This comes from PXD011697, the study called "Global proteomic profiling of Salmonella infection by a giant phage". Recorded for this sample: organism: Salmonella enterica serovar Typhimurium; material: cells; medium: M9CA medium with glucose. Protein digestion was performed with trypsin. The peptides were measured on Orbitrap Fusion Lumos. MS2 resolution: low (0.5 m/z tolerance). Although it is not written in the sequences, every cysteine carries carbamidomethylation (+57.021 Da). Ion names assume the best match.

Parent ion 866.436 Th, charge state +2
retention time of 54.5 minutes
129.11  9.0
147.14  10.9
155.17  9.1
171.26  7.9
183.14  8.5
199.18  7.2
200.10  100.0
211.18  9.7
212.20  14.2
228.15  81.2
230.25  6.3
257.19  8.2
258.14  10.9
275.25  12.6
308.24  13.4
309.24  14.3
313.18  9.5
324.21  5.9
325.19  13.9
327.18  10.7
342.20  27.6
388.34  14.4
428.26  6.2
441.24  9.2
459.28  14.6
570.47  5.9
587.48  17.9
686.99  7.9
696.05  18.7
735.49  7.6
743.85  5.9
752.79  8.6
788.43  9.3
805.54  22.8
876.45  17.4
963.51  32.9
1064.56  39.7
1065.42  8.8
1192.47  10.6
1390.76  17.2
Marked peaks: y1+ +K = 147.14, y2+ +Q = 275.25, y3+ +L = 388.34, y4+ +A = 459.28, y5+ +Q = 587.48, y6+ +W(diox) = 805.54, y7+ +A = 876.45, y8+ +S = 963.51, y9+ +T = 1064.56, y12+ +PTQ = 1390.76, y12++ = 696.05, y13++ +N = 752.79, b2+ +NI = 228.15, b3+ +N = 342.20, y1-H2O+ = 129.11, y2-H2O+ = 257.19, y2-NH3+ = 258.14, y4-H2O+ = 441.24, y5-NH3+ = 570.47, y6-NH3+ = 788.43, y12-H2O++ = 686.99, y13-H2O++ = 743.85, b2-NH3+ = 211.18, b3-H2O+ = 324.21, b3-NH3+ = 325.19, a2+ = 200.10, y9+ isotope = 1065.42
Likeliest peptide: NINPTQTSAW(diox)QALQK [0.90]
Matched intensity: 81%
Residues the ladder does not order: N1-I2, P4-Q6